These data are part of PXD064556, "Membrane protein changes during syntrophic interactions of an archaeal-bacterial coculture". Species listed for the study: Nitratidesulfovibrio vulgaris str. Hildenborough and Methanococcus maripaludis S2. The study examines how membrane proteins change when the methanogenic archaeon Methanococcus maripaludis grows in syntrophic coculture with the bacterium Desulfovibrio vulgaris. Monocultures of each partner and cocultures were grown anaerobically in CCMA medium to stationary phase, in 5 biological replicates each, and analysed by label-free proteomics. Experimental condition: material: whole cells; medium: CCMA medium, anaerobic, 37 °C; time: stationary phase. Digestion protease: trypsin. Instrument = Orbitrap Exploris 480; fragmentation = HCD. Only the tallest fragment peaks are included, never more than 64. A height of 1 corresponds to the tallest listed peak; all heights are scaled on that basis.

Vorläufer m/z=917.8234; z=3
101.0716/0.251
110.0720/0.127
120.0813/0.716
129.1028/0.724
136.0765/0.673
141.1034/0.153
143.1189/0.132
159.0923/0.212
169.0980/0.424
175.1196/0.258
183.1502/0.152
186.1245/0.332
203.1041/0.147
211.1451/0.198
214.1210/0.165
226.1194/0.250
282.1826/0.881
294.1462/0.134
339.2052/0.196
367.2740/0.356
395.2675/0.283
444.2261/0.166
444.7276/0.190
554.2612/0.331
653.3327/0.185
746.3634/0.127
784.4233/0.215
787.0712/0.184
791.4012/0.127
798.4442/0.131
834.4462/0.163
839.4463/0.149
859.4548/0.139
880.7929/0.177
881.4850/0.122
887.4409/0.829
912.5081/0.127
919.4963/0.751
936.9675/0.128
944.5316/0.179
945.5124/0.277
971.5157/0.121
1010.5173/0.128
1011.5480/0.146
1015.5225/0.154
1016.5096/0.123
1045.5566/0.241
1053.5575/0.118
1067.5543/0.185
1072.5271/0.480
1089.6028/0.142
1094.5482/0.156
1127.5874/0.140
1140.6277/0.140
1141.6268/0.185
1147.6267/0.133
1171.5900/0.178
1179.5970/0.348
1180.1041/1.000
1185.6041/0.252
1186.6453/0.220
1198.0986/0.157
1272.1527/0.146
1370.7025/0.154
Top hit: IPALPQLFMELQNALGQPHVSYER
Confidence in the match: very likely
PTMs: none
Chemical formula: C125H195N33O35S
Calculated mass: 2750.4214 Da
Explained intensity: 42%
Bond coverage: 11 of 23
Protein match: HD domain protein (DVU_2357, Q729J3)
Protein positions: 10-33
Organism: Nitratidesulfovibrio vulgaris
Interpreted peaks: 101.07 [immonium Q], 110.07 [immonium H], 120.08 [immonium F], 136.08 [immonium Y], 175.12 [y1], 183.15 [a2], 211.15 [b2], 282.18 [b3], 339.21 [internal LPQ], 367.27 [a4], 395.27 [b4], 444.23 [y7++], 554.26 [y4], 653.33 [y5], 746.36 [internal PQLFME], 887.44 [y7], 1072.53 [y9], 1140.63 [b10], 1141.63 [b10 iso1], 1185.60 [y10], 1370.70 [y12]